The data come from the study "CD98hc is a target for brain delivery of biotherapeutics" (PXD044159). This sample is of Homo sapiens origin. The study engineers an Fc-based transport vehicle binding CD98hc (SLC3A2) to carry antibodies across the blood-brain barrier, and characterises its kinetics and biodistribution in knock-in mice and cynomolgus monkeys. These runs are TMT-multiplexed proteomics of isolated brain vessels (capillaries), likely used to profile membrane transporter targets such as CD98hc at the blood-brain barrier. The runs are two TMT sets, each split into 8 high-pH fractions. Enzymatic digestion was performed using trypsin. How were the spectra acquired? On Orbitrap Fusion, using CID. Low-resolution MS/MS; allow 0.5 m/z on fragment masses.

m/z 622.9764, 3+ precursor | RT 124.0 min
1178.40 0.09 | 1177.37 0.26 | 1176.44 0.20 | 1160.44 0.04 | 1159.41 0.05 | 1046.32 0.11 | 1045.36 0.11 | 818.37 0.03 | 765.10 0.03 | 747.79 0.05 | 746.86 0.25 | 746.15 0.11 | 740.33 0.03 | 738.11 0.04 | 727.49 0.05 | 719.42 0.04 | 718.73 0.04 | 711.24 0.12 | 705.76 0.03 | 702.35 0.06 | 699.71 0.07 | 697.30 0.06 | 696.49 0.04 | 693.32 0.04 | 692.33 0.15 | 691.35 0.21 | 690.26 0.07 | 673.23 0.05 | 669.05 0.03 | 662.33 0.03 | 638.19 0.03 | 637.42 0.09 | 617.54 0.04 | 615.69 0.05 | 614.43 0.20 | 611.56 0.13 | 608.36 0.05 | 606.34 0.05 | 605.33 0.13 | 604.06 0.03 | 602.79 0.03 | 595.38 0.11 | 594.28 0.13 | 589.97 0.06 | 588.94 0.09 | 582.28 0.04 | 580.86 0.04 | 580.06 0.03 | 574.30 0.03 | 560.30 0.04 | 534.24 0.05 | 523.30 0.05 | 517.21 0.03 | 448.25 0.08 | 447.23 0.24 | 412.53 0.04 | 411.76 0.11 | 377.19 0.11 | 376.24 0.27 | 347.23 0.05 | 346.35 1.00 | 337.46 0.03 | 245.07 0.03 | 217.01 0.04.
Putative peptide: DLGQSNSDLDMPFAK(tmt) (99%)
Mods: a TMT 6/10/11-plex tag on K15 | Chemical formula: C77[13C]4H128N19[15N]O28S | Cleavages seen: 6 of 14 | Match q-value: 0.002 | Source protein: Liprin-beta-1 (PPFIBP1, Q86W92) | Protein positions: 632-646 | Taxon: Homo sapiens | Precursor neutral mass: 1865.907 Da | Residues whose order the peaks leave open: D1-Q4, S5-D10
Peak assignments:
- y4²⁺, 346.35
- y1, 376.24
- y5²⁺, 411.76
- y2, 447.23
- y2 M+1, 448.25
- b10²⁺, 523.30
- b11²⁺, 588.94
- y3, 594.28
- b12²⁺, 637.42
- y4, 691.35
- b13²⁺, 711.24
- y11²⁺, 727.49
- b14²⁺, 746.15
- b10, 1045.36
- b11-NH3, 1159.41
- b11-NH3 M+1, 1160.44
- b11, 1176.44